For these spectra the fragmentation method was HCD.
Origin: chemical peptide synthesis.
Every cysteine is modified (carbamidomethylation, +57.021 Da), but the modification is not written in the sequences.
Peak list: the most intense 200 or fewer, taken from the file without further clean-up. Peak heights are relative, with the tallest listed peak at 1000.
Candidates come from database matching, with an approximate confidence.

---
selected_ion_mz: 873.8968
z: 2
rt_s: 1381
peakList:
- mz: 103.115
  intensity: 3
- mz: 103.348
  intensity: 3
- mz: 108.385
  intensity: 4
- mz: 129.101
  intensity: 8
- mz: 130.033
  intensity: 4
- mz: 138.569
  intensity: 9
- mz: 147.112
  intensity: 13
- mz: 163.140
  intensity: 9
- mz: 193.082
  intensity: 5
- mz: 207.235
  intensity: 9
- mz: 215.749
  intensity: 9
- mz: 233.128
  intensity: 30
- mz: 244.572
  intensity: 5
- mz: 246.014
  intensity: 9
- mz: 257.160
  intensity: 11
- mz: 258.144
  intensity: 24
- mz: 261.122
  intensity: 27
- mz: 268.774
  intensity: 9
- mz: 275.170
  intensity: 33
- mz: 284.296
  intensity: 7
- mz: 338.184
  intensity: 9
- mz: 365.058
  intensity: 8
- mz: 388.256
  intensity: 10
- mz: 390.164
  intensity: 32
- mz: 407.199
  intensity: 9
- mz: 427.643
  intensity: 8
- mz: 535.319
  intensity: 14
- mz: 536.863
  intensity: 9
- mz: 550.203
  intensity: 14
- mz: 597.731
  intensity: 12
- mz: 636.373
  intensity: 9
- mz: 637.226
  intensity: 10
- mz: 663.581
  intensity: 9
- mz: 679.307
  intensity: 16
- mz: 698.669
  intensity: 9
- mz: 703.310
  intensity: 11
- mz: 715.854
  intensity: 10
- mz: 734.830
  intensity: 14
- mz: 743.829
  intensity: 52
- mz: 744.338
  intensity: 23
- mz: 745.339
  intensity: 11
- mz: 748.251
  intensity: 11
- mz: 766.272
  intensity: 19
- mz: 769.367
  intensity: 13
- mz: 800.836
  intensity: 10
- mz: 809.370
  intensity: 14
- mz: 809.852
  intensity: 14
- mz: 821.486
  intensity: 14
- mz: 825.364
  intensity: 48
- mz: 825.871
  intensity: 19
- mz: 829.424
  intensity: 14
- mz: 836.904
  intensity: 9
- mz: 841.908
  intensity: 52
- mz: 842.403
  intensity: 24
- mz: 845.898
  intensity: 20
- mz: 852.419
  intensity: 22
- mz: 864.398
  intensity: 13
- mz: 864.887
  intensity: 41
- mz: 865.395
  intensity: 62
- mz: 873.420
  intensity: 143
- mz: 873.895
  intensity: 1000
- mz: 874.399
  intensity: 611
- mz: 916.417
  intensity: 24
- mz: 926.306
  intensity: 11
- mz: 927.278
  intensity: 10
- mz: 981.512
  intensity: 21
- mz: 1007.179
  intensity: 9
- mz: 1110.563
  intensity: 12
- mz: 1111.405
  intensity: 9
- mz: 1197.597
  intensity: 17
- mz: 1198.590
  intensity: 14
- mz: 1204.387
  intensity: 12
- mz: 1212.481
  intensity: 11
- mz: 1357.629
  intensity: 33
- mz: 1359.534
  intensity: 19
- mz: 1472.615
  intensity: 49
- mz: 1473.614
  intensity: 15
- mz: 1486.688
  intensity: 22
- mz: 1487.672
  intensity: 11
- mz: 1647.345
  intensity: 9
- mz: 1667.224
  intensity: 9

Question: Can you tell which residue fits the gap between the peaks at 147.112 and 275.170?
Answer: Gap: 128.058 | Match: glutamine (Q) | Residue mass: 128.059

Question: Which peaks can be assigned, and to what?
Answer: {"147.112": "y1 +K", "275.170": "y2 +Q", "388.256": "y3 +I", "535.319": "y4 +F", "636.373": "y5 +T", "821.486": "y7 +GK", "981.512": "y8 +C", "1110.563": "y9 +E", "1197.597": "y10 +S", "1357.629": "y11 +C", "679.307": "y11^2", "1486.688": "y12 +E", "743.829": "y12^2", "825.364": "y13^2 +Y", "261.122": "b2 +PY", "390.164": "b3 +E", "550.203": "b4 +C", "637.226": "b5 +S", "766.272": "b6 +E", "926.306": "b7 +C", "1111.405": "b9 +GK", "1212.481": "b10 +T", "1359.534": "b11 +F", "1472.615": "b12 +I", "800.836": "b13^2 +Q", "129.101": "y1-18", "257.160": "y2-18", "258.144": "y2-17", "734.830": "y12-18^2", "748.251": "b6-18", "597.731": "b10-18^2", "233.128": "a2", "864.887": "precursor-18^2", "865.395": "precursor-17^2", "873.895": "precursor^2", "825.871": "y13^2 13C", "874.399": "precursor^2 13C", "1198.590": "y10 13C", "1473.614": "b12 13C"}

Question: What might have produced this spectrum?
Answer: PYECSECGKTFIQK (confidence 99%)

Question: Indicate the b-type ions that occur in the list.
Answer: b2, b3, b4, b5, b6, b7, b9, b10, b11, b12 and b13.